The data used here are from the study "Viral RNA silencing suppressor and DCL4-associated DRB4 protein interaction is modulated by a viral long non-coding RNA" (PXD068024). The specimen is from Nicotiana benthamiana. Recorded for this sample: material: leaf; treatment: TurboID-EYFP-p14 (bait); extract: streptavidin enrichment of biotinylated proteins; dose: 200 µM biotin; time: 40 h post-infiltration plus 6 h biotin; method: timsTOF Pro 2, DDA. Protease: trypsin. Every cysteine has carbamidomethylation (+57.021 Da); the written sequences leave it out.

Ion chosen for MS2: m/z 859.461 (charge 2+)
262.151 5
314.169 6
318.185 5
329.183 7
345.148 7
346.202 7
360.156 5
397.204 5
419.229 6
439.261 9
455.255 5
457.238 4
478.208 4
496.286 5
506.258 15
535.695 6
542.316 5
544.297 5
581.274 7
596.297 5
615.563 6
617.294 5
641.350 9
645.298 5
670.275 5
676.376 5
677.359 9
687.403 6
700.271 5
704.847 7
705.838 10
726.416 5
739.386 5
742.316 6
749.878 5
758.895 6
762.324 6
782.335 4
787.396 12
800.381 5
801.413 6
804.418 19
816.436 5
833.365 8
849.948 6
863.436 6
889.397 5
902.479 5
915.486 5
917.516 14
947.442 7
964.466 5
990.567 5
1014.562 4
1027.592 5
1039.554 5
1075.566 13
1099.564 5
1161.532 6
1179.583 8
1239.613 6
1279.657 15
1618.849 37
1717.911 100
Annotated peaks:
419.229  y4
506.258  y5
804.418  y8
917.516  y9
1075.566  y11
1279.657  y13
704.847  y14(2+)
1618.849  y16
439.261  b4
496.286  b5
801.413  b8
1099.564  b11
787.396  y8-NH3
1717.911  prec
Rank 1: VPLEGFSALQGISGSQK (very high, 99%)
Mods: none | Elemental formula: C76H124N20O25 | Matched intensity: 48% | Measured neutral mass: 1716.907 Da